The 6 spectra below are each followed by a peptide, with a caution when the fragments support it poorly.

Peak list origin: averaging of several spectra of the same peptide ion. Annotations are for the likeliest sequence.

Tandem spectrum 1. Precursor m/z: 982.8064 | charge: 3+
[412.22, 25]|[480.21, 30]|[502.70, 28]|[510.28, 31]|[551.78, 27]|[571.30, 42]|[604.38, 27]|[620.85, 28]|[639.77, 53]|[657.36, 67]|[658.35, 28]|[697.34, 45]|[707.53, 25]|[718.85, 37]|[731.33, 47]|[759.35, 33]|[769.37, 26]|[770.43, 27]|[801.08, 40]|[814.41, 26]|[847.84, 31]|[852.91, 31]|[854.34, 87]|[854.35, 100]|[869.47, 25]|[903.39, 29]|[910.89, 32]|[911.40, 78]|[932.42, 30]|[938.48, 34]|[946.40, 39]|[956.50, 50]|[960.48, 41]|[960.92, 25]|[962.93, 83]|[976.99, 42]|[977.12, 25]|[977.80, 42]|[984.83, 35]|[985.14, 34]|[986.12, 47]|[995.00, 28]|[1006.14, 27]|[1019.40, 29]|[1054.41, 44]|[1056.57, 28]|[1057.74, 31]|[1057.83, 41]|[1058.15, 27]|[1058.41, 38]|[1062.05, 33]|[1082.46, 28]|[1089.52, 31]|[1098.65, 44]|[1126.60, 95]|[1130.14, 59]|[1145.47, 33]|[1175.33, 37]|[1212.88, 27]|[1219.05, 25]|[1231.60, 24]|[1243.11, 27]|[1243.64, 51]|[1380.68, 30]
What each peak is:
ion	m/z
y4	510.28
y5 +F	657.36
y6 +I	770.43
y8 +DA	956.50
y10 +AV	1126.60
b5	571.30
b6 +C[Carbamidomethyl]	731.33
y8-H2O	938.48
parent-NH3^3	977.12
y5+i	658.35
Matches:
- ISEQIC[Carbamidomethyl]SC[Carbamidomethyl]AVEMANNLAVDAIFVYTK | very likely, 90%
Modifications: carbamidomethylation on C6 and carbamidomethylation on C8 | Cleavages seen: 7 of 25

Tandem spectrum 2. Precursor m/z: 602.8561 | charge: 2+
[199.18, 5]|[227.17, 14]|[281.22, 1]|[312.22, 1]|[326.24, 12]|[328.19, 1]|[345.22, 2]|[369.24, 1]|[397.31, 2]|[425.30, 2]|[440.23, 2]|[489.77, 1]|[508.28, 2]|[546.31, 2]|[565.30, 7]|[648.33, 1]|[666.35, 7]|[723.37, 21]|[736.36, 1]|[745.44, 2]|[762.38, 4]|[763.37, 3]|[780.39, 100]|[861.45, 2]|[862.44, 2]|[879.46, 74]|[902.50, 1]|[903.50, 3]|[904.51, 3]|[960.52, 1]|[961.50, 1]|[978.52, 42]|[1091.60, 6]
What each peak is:
ion	m/z
y3 +LGR	345.22
y4 +Y	508.28
y5 +G	565.30
y6 +T	666.35
y7 +G	723.37
y8 +G	780.39
y9 +V	879.46
y9^2	440.23
y10 +V	978.52
y10^2	489.77
y11 +L	1091.60
y11^2	546.31
b2 +IL	227.17
b3 +V	326.24
b4 +V	425.30
y3-NH3	328.19
y6-H2O	648.33
y8-H2O	762.38
y8-NH3	763.37
y9-H2O	861.45
y9-NH3	862.44
y10-H2O	960.52
y10-NH3	961.50
a2	199.18
a4	397.31
int. LVV	312.22
int. LVVG	369.24
Matches:
- ILVVGGTGYLGR | near certain, 99%
Modifications: none | Cleavages seen: 9 of 11 | Protein: Isoflavone reductase homolog IRL (IRL, P52580)

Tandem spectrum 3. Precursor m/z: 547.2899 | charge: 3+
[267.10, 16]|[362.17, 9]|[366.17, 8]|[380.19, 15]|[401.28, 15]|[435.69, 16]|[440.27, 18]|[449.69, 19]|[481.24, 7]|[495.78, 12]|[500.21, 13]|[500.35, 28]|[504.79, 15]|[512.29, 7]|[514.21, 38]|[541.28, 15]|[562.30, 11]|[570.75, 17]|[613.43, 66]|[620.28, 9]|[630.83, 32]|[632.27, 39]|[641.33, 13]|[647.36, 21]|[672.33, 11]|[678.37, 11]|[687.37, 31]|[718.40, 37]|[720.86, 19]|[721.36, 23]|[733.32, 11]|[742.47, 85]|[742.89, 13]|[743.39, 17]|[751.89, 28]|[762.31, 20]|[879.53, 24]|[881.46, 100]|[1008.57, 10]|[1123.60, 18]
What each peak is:
ion	m/z
y3 +LLR	401.28
y4 +V	500.35
y5 +L	613.43
y6 +E	742.47
y7 +H	879.53
y7^2	440.27
y8 +E	1008.57
y8^2	504.79
y9 +D	1123.60
y9^2	562.30
y10^2 +H	630.83
y11^2 +L	687.37
y12^2 +E	751.89
b2 +HE	267.10
b3 +L	380.19
b5 +HD	632.27
b7^2 +EH	449.69
b8^2 +E	514.21
b9^2 +L	570.75
b10^2 +V	620.28
y8-H2O^2	495.78
y11-H2O^2	678.37
y12-H2O^2	742.89
y12-NH3^2	743.39
b3-H2O	362.17
parent-H2O^3	541.28
int. LHD	366.17
Matches:
- HELHDEHELVLLR | near certain, 99%
Modifications: none | Cleavages seen: 10 of 12

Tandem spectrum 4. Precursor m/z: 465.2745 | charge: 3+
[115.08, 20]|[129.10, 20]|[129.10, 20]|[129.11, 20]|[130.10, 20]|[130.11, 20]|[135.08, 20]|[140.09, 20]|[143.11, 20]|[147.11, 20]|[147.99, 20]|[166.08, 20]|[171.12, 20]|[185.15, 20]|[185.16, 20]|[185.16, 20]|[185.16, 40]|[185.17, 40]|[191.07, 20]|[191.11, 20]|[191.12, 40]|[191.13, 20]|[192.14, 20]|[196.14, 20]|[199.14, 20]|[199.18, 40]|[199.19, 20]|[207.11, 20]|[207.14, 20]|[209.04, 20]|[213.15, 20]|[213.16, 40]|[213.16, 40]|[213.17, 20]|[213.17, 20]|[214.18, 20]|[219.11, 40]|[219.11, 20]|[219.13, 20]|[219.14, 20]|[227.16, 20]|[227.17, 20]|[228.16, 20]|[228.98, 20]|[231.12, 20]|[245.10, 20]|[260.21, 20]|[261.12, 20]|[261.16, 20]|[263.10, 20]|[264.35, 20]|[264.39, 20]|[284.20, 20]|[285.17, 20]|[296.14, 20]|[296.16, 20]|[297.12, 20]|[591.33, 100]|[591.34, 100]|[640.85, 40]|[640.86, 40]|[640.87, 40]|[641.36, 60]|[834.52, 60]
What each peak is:
ion	m/z
y1 +K	147.11
y7	834.52
y10^2 +AFE	591.33
y11^2 +V	640.87
b2 +IV	213.16
b3 +A	284.20
y1-H2O	129.10
b6-H2O	641.36
a2	185.16
Matches:
- IVAFEVKPYSIK | very likely, 90%
Modifications: none | Cleavages seen: 5 of 11

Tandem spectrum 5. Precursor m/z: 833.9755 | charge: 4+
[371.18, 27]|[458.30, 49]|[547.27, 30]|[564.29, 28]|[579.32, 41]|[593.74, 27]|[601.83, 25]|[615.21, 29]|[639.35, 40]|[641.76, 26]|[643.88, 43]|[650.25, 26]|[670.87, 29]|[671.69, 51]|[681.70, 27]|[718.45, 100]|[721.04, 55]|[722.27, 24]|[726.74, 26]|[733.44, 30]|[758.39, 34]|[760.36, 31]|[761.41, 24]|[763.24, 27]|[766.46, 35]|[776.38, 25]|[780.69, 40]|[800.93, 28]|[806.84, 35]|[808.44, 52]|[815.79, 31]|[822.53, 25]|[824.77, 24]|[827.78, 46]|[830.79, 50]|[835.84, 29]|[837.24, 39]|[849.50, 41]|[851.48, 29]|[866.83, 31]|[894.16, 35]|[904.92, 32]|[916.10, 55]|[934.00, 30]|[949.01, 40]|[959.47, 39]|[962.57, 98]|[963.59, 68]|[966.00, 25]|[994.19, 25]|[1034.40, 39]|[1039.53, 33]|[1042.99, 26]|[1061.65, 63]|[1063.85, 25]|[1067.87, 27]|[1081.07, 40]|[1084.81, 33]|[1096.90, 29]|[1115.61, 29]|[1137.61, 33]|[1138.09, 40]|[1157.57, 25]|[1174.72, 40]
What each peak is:
ion	m/z
y4	458.30
y6 +FL	718.45
y7 +M	849.50
y8 +I	962.57
y9 +V	1061.65
y10 +L	1174.72
b4	371.18
b9	808.44
b20^2	966.00
y11-NH3^2	643.88
b17-H2O^2	800.93
y8+i	963.59
Matches:
- LAADAGVLPGHVVALSFPNTVELVIMFLAVIR | very likely, 90%
Modifications: none | Cleavages seen: 9 of 31

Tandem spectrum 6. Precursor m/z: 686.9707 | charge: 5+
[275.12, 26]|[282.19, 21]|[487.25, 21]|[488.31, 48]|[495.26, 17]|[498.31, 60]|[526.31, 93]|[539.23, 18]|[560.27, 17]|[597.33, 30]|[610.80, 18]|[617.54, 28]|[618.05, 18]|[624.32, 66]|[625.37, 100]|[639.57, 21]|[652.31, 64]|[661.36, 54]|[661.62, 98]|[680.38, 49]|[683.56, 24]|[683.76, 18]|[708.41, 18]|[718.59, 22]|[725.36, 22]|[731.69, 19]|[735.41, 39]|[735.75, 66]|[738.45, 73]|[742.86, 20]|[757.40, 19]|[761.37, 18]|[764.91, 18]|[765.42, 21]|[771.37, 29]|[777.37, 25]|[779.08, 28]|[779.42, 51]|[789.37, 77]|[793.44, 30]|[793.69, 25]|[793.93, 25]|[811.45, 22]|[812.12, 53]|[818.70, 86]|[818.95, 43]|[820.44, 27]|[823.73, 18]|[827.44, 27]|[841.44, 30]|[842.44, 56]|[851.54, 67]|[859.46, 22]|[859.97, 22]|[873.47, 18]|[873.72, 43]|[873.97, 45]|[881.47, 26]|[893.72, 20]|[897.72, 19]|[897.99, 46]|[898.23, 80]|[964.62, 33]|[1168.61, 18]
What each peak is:
ion	m/z
y4	488.31
y5 +H	625.37
y6 +L	738.45
y7 +L	851.54
y8 +L	964.62
y21^3	779.08
y24^3 +PPL	881.47
b2 +HH	275.12
b4 +TY	539.23
b5 +I	652.31
b6 +H	789.37
b21^3	777.37
a5	624.32
a6	761.37
parent-NH3^5	683.56
parent-NH3^5+i	683.76
y21^3+i	779.42
Matches:
- HHTYIHPPLPQLRPNPSGDN[Deamidated]GHLLLHSLLR | likely, 65%
- HHTYIHPPLPQLRPN[Deamidated]PSGDNGHLLLHSLLR | long shot, 15%
- HHTYIHPPLPQ[Deamidated]LRPNPSGDNGHLLLHSLLR | long shot, 5%
Positional isomers that this scan does not fully resolve.

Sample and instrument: The sample derives from Zea mays. Method used for fragmentation: CID.